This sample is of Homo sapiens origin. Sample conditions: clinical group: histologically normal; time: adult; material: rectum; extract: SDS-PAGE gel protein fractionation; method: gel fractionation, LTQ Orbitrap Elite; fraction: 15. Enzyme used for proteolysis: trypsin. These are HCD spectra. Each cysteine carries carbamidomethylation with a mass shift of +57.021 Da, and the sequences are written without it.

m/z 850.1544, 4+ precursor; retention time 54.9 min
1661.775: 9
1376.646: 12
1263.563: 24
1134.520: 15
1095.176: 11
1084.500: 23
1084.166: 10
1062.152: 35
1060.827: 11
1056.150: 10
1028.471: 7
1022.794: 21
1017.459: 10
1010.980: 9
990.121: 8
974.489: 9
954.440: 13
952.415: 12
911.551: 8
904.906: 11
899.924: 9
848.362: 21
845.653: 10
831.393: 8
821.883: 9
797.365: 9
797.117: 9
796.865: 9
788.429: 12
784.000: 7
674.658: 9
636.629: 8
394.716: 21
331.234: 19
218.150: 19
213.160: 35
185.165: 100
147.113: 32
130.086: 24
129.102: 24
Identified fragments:
147.113 → y1 +K
218.150 → y2 +A
331.234 → y3 +L
788.429 → y7
394.716 → y7^2
974.489 → y9 +AD
1134.520 → y10 +C
1263.563 → y11 +E
1376.646 → y12 +L
1661.775 → y15 +GDL
831.393 → y15^2
899.924 → y16^2 +H
674.658 → b17^3
1060.827 → b27^3
1084.500 → b28^3 +A
129.102 → y1-H2O
130.086 → y1-NH3
845.653 → precursor-H2O^4
Best hit: (ac)-LVTDLTKVHTECCHGDLLECADDRADLAK
Posterior probability: 90%
Modified residues: acetylation on the N-terminus
Bonds covered: 10 of 28
Taxon: Homo sapiens